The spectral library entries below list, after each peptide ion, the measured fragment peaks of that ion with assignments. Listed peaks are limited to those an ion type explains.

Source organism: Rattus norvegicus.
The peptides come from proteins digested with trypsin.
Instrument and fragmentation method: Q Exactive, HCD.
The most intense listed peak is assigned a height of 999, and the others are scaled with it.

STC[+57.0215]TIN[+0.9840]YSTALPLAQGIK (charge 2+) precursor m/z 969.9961
147.113	201	y1+
171.077	189	b2-H2O+
187.144	98	internal-TI-CO
189.087	255	b2+
197.128	115	internal-TI-H2O
215.139	143	internal-TI
234.091	110	internal-TC[+57.0215]-CO
244.074	165	internal-TC[+57.0215]-H2O
260.197	84	y2+
262.086	185	internal-TC[+57.0215]
282.180	99	internal-ALP
317.218	215	y3+
331.107	243	b3-H2O+
349.117	171	b3+
428.252	117	y4-NH3+
432.154	487	b4-H2O+
450.166	308	b4+
490.196	123	internal-C[+57.0215]TIN[+0.9840]
516.312	102	y5+
545.239	252	b5-H2O+
660.269	110	b6-H2O+
726.451	877	y7+
839.535	232	y8+
910.571	208	y9+
1011.616	172	y10+
1098.656	425	y11+
1261.716	260	y12+
1376.737	999	y13+
1489.814	266	y14+
Match confidence: 0.90

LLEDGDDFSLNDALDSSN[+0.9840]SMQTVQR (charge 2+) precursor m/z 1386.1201
175.119	560	y1+
199.180	307	a2+
227.176	253	b2+
303.177	562	y2+
356.216	174	b3+
402.245	318	y3+
417.125	141	internal-EDGD
435.150	128	internal-GDDF
503.293	479	y4+
613.341	110	y5-H2O+
631.353	376	y5+
643.296	230	b6+
758.317	169	b7+
762.398	222	y6+
849.421	544	y7+
905.388	119	b8+
964.455	268	y8+
974.410	226	b9-H2O+
1051.471	347	y9+
1121.492	124	y10-NH3+
1138.517	948	y10+
1253.541	999	y11+
1366.619	586	y12+
1437.660	609	y13+
1552.698	658	y14+
1649.725	152	y15-NH3+
1666.733	959	y15+
1720.738	150	b16+
1779.784	429	y16+
1866.850	589	y17+
2013.927	205	y18+
Match confidence: 0.99

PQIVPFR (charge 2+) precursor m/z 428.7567
158.092	215	y1-NH3+
175.119	999	y1+
198.125	92	a2+
226.119	349	b2+
305.161	256	y2-NH3+
322.187	417	y2+
402.211	112	y3-NH3+
419.242	198	y3+
518.309	160	y4+
631.392	361	y5+
759.444	229	y6+
Match confidence: 0.99

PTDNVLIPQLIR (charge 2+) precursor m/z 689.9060
171.113	952	a2+
175.120	321	y1+
181.097	264	b2-H2O+
199.108	598	b2+
314.135	167	b3+
428.177	392	b4+
499.252	199	a5+
510.217	147	b5-NH3+
527.244	331	b5+
609.375	112	y5-NH3+
623.298	98	b6-NH3+
626.399	999	y5+
640.328	154	b6+
739.483	466	y6+
852.568	889	y7+
951.635	178	y8+
1065.673	159	y9+
Match confidence: 0.99